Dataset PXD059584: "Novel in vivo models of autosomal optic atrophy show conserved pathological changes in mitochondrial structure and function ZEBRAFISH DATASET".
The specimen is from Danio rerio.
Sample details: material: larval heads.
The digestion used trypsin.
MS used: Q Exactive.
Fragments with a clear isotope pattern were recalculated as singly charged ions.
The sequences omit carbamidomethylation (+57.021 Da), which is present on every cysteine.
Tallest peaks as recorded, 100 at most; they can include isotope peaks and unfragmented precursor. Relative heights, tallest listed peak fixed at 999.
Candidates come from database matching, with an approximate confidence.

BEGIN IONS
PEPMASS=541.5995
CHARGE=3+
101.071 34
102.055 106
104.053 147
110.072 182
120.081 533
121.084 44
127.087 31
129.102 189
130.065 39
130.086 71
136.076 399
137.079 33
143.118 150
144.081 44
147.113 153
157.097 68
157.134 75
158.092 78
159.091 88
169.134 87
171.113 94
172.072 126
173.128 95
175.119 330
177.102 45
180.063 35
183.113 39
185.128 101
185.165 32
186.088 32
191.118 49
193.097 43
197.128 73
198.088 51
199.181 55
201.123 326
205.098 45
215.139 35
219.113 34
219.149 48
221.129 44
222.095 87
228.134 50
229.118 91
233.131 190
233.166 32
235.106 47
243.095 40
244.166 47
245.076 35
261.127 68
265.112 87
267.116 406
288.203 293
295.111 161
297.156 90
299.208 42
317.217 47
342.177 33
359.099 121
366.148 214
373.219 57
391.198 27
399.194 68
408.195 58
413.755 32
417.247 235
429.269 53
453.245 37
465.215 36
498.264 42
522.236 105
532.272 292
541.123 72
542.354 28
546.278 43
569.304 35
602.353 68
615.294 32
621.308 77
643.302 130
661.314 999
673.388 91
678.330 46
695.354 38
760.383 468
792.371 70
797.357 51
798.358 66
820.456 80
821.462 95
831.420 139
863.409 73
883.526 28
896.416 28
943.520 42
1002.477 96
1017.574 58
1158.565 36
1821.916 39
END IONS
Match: MYAVGVGNAVEDELR (prob. 99%)
Modified residues: none | Monoisotopic mass: 1621.7770 Da | Mass error: -0.2 ppm | Explained intensity: 59% | Source protein: Matrilin-1 (matn1, A5WWJ4) | Observed mass: 1621.777 Da
Ions assigned: 175.119 y1 +R, 288.203 y2 +L, 417.247 y3 +E, 532.272 y4 +D, 661.314 y5 +E, 760.383 y6 +V, 831.420 y7 +A, 1002.477 y9 +GN, 1158.565 y11 +GV, 295.111 b2 +MY, 366.148 b3 +A, 465.215 b4 +V, 522.236 b5 +G, 621.308 b6 +V, 678.330 b7 +G, 792.371 b8 +N, 863.409 b9 +A, 158.092 y1-NH3, 643.302 y5-H2O, 267.116 a2, 129.102 int. VG-CO, 143.118 int. AV-CO, 157.097 int. VG, 171.113 int. AV, 172.072 int. GN, 186.088 int. NA, 201.123 int. VE-CO, 228.134 int. AVG, 229.118 int. VE, 235.106 int. YA, 245.076 int. ED, 342.177 int. VGNA, 391.198 int. YAVG, 102.055 imm. E, 104.053 imm. M, 136.076 imm. Y, 137.079 imm. Y+i